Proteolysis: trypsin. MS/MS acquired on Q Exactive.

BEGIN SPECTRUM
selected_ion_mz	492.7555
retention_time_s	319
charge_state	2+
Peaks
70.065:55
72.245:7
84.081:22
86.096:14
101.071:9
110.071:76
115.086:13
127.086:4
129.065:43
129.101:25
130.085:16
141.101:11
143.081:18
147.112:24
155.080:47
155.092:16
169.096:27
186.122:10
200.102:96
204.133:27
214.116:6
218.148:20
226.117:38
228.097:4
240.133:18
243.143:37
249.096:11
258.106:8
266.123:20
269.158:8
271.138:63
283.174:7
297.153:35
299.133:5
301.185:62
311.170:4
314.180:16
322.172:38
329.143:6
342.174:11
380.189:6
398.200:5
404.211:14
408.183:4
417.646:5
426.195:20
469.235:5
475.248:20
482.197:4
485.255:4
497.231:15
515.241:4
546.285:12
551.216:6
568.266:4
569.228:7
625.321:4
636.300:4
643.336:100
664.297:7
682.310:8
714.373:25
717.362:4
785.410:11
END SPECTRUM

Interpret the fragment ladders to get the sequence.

Charge 2+ and m/z 492.7555 put the neutral mass of the precursor at 983.496 Da.

y ions in order from the C-terminus, measured from water plus a proton (19.018):
y1 147.112: +128.094 = K
y2 218.148: +71.036 = A
y 404.211: +186.063 = tentatively W, or A + D, or E + G, order unknown
y 475.248: +71.037 = A
y 546.285: +71.037 = A
y 643.336: +97.051 = P
y 714.373: +71.037 = A
y 785.410: +71.037 = A
MH+ exceeds the last y ion by 199.09, corresponding to tentatively A + Q, order unknown

The b-ion series, read from the N-terminus, with a start of 1.007 (one proton):
b 129.065: +128.058 = tentatively Q, or A + G, order unknown
b 200.102: +71.037 = A
b 271.138: +71.036 = A
b 342.174: +71.036 = A

Partial sequence: [gap 128.058]AAAPAA[gap 186.063]AK.

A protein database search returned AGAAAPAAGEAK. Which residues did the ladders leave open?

128.058 = AG (calculated 128.059)
186.063 = GE (calculated 186.064)
Whole peptide: calculated 983.504 Da, measured 983.496.

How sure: confident
Annotation:
147.11  y(1)
218.15  y(2)
404.21  y(4)
475.25  y(5)
546.29  y(6)
643.34  y(7)
322.17  y(7)(2+)
714.37  y(8)
785.41  y(9)
129.07  b(2)
200.10  b(3)
271.14  b(4)
342.17  b(5)
129.10  y(1)-18
130.09  y(1)-17
625.32  y(7)-18
101.07  a(2)
243.14  a(4)
314.18  a(5)
115.09  internal AA-28
141.10  internal AP-28
143.08  internal AA
169.10  internal AP
214.12  internal AAA
240.13  internal AAP
258.11  internal AGE
297.15  internal PAAG
311.17  internal AAAP
329.14  internal AAGE
426.20  internal PAAGE
497.23  internal PAAGEA
70.07  Imm-P
84.08  Imm-K-17